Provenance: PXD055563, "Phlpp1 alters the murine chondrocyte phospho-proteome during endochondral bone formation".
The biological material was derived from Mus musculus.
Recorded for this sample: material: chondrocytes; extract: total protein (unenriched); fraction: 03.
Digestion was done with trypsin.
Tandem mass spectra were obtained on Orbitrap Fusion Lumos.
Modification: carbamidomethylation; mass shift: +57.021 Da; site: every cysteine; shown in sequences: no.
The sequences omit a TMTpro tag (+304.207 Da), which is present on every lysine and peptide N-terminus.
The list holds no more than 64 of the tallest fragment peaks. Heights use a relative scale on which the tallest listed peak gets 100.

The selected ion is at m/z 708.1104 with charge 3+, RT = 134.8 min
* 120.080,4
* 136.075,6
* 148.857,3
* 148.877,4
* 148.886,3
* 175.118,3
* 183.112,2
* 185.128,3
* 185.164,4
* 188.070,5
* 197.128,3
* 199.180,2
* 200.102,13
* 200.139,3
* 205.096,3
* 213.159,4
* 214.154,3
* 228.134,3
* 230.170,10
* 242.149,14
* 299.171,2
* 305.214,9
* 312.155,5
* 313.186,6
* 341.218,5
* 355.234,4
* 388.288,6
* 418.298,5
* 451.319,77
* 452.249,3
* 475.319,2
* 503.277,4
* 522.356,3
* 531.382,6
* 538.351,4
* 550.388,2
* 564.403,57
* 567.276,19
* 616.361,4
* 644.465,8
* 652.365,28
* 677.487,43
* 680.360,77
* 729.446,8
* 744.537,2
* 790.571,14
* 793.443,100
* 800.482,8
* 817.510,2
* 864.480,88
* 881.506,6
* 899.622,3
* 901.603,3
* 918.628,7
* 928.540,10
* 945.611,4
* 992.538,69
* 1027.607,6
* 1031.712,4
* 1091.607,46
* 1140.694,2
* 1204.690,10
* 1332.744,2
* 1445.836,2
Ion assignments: 451.319: y1 +K; 564.403: y2 +L; 677.487: y3 +L; 790.571: y4 +I; 918.628: y5 +Q; 1031.712: y6 +L; 452.249: b1 +M[Oxidation]; 567.276: b2 +D; 680.360: b3 +I; 793.443: b4 +L; 864.480: b5 +A; 992.538: b6 +Q; 1091.607: b7 +V; 1204.690: b8 +L; 1332.744: b9 +Q; 1445.836: b10 +I; 901.603: y5-NH3; 503.277: b2-CH4SO; 616.361: b3-CH4SO; 729.446: b4-CH4SO; 800.482: b5-CH4SO; 928.540: b6-CH4SO; 1027.607: b7-CH4SO; 1140.694: b8-CH4SO; 652.365: a3; 185.128: int LA; 185.164: int VL-CO; 200.102: int AQ; 200.139: int QV-CO; 213.159: int VL; 214.154: int LQ-CO; 228.134: int QV; 242.149: int LQ; 299.171: int AQV; 313.186: int LAQ; 341.218: int QVL; 355.234: int LQI; 305.214: whole tag
Putative peptide: M[Oxidation]DILAQVLQILLK 99%
Modified residues: oxidation on M1 | Formula: C85[13C]14H174N18[15N]4O25S | Calculated mass: 2121.3092 Da | Mass error: +0.1 ppm | Matched intensity: 87% | Neutral mass: 2121.309 Da